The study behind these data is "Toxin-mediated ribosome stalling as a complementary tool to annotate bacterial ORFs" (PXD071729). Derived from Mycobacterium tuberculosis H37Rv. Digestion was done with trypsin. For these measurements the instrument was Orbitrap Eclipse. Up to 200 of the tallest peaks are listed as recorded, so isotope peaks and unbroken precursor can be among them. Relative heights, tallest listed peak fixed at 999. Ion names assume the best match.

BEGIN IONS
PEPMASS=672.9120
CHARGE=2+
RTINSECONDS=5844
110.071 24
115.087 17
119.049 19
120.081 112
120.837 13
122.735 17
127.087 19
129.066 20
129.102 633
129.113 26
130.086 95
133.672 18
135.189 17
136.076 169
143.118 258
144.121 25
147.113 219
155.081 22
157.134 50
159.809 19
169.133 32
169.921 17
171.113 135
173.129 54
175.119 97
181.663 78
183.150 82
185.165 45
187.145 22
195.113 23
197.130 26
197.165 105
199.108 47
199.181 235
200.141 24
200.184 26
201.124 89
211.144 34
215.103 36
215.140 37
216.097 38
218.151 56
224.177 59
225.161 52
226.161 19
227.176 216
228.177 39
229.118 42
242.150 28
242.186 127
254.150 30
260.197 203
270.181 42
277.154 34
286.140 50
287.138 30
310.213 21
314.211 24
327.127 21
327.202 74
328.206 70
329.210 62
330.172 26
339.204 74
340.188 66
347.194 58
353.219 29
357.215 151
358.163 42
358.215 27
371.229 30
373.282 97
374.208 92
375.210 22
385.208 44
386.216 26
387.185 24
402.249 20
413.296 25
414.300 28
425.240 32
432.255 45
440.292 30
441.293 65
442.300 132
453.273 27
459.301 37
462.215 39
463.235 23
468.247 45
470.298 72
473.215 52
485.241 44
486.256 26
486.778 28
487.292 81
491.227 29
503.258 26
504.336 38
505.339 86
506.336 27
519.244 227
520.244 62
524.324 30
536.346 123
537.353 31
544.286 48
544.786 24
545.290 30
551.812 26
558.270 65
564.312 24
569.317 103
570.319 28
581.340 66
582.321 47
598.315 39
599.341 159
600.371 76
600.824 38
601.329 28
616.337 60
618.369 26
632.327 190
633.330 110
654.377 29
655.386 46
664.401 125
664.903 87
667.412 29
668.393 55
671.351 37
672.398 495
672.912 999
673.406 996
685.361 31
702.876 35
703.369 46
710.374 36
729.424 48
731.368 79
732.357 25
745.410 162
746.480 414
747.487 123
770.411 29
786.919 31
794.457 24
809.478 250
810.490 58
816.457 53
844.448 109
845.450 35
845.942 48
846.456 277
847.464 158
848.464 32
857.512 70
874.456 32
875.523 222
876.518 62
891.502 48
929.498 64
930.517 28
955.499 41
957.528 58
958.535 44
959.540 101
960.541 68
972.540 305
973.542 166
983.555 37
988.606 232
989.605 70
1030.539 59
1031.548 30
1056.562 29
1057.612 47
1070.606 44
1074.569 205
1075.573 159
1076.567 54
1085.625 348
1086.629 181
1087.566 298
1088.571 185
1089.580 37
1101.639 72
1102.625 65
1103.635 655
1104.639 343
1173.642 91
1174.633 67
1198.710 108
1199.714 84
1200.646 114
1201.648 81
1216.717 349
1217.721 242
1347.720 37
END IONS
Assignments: [(147.113, "y1"), (260.197, "y2"), (373.282, "y3"), (536.346, "y4"), (746.480, "y6"), (875.523, "y7"), (988.606, "y8"), (1103.635, "y9"), (1216.717, "y10"), (242.186, "b2"), (357.215, "b3"), (470.298, "b4"), (599.341, "b5"), (809.478, "b7"), (972.540, "b8"), (486.778, "b8++"), (1085.625, "b9"), (1198.710, "b10"), (129.102, "y1-H2O"), (130.086, "y1-NH3"), (857.512, "y7-H2O"), (224.177, "b2-H2O"), (225.161, "b2-NH3"), (339.204, "b3-H2O"), (340.188, "b3-NH3"), (453.273, "b4-NH3"), (442.300, "a4"), (664.401, "p-NH3++"), (672.912, "p++"), (183.150, "internal-PI-CO"), (199.181, "internal-LL-CO"), (201.124, "internal-LD-CO"), (211.144, "internal-PI"), (227.176, "internal-LL"), (229.118, "internal-LD"), (277.154, "internal-IY"), (358.163, "internal-DIE"), (374.208, "internal-PIY"), (487.292, "internal-PIYL"), (136.076, "immonium Y"), (200.184, "internal-LL-CO iso1"), (228.177, "internal-LL iso1"), (358.215, "b3 iso1"), (375.210, "internal-PIY iso1"), (537.353, "y4 iso1"), (664.903, "p-NH3++ iso1"), (747.487, "y6 iso1"), (973.542, "b8 iso1"), (989.605, "y8 iso1"), (1086.629, "b9 iso1"), (1104.639, "y9 iso1"), (1199.714, "b10 iso1"), (1217.721, "y10 iso1")]
Ranked matches:
1. KLDIEPIYLLK 99%
Modifications: none; Monoisotopic mass: 1343.8064 Da; Explained intensity: 48%; Taxon: Mycobacterium tuberculosis; Neutral mass: 1343.809 Da; Order not fixed by the main ion series: P6-I7